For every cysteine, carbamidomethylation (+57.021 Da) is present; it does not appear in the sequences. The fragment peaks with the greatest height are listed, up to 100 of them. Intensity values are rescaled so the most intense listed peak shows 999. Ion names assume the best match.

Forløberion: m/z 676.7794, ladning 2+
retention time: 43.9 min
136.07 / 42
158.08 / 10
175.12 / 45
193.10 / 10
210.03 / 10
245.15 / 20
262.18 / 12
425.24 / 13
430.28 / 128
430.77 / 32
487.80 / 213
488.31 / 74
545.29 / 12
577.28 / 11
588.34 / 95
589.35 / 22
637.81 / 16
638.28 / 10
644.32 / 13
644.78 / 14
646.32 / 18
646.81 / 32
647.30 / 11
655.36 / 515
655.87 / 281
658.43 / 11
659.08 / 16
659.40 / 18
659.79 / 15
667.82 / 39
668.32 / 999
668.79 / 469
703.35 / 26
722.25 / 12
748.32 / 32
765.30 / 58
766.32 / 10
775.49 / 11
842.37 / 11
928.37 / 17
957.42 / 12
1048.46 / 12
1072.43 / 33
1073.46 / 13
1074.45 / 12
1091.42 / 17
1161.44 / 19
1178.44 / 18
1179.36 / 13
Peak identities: y1 (175.12), y2 (262.18), y3 (425.24), y4 (588.34), y5 (703.35), y6^2+ (430.28), y7^2+ (487.80), b6 (765.30), b7 (928.37), b8 (1091.42), b9 (1178.44), y2-17 (245.15), y8-17 (1072.43), b6-17 (748.32), precursor-18^2+ (667.82), imm. Y (136.07), y4 isotope (589.35), b6 isotope (766.32), b9 isotope (1179.36)
Candidate peptides: {"[Carbamyl]-GYDDRDYYSR": "85%"}
Calculated monoisotopic mass: 1351.5429 Da | Mass error: +1.0 ppm | Observed mass: 1351.544 Da | Order not fixed by the main ion series: G1-D3

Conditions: Sample organism: Homo sapiens. The digest was prepared with trypsin. How were the spectra acquired? On Orbitrap Fusion Lumos, using HCD. MS2 resolution: low (0.5 m/z tolerance).